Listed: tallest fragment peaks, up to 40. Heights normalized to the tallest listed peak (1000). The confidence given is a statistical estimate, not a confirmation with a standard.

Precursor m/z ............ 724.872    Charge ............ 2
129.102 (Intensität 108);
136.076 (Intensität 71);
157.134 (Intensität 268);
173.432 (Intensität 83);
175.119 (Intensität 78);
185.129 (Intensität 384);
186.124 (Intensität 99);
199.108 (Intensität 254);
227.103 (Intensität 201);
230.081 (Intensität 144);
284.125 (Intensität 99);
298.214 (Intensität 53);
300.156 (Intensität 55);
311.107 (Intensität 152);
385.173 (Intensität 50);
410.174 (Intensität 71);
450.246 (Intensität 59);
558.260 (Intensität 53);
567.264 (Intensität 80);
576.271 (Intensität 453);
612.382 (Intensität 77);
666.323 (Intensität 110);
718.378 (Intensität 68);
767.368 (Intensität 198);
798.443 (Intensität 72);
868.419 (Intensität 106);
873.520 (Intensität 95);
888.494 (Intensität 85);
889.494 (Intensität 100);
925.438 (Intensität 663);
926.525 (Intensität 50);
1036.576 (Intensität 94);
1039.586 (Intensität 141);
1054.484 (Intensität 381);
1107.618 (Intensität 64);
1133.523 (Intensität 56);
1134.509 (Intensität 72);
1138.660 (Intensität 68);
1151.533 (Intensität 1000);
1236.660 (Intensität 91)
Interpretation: ALLPEGTTSEFQR
Est. probability: 99%
Mods: none
Elemental formula: C63H101N17O22
Theoretical neutral mass: 1447.7307 Da
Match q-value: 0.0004
Observed mass: 1447.729 Da
Peak annotations: y1 at 175.12, y3 at 450.25, y5 at 666.32, y6 at 767.37, y7 at 868.42, y8 at 925.44, y9 at 1054.48, y10 at 1151.53, y10++ at 576.27, b2 at 185.13, b3 at 298.21, y10-H2O at 1133.52, y10-NH3 at 1134.51, y10-H2O++ at 567.26, a2 at 157.13, internal PE-CO at 199.11, internal PE at 227.10, internal PEG at 284.13, internal PEGT at 385.17

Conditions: The proteins underwent trypsin digestion. Which instrument and fragmentation? Orbitrap Fusion and HCD.